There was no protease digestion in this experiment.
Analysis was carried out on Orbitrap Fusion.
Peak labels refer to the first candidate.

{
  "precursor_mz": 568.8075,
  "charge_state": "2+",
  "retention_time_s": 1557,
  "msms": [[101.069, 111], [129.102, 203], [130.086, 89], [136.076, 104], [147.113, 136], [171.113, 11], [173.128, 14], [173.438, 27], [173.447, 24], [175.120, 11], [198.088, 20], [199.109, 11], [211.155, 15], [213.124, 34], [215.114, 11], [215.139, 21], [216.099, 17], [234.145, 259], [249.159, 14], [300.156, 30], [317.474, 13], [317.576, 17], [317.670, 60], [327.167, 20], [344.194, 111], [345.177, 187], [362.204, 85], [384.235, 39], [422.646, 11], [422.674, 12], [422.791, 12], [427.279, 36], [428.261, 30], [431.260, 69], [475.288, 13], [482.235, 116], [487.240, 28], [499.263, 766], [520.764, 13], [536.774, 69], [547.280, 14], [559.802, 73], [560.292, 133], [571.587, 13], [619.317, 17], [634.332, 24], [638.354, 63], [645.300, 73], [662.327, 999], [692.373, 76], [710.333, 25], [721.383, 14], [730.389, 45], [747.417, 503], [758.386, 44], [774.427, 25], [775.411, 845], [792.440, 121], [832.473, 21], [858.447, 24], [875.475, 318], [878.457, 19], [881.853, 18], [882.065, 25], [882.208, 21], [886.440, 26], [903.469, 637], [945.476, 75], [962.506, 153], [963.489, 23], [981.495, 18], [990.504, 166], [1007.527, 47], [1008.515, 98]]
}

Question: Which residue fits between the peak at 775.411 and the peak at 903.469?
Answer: Here the gap is 128.058, a match for glutamine (Q) with its residue mass of 128.059.

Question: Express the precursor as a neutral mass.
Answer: 1135.600 Da; that is (m/z − 1.00728) times 2.

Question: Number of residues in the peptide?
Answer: 9 residues long.

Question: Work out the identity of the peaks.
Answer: y1 +K 147.113, y2 +S 234.145, y3 +Q 362.204, y4 +I 475.288, y5 +Y 638.354, b3 +RVQ 384.235, b4 +D 499.263, b5 +Y 662.327, b6 +I 775.411, b7 +Q 903.469, b8 +S 990.504, y1-H2O 129.102, y1-NH3 130.086, y3-H2O 344.194, y3-NH3 345.177, b4-NH3 482.235, b5-NH3 645.300, b6-NH3 758.386, b7-NH3 886.440, b8-NH3^2 487.240, a5 634.332, a6 747.417, a7 875.475, a8 962.506, parent-H2O^2 559.802, parent-NH3^2 560.292, int(QS-H2O) 198.088, int(QS) 216.099, imm(Y) 136.076

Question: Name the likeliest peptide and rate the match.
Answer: RVQDYIQSK, firm, 99%

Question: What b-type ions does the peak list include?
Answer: b3, b4, b5, b6, b7 and b8.

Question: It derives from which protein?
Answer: 6-phosphofructo-2-kinase/fructose-2,6-bisphosphatase 2 (PFKFB2, O60825), residues 229 to 237.

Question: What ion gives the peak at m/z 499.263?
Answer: The signal at m/z 499.263 corresponds to b4, namely the first 4 residues (RVQD), charge 1+.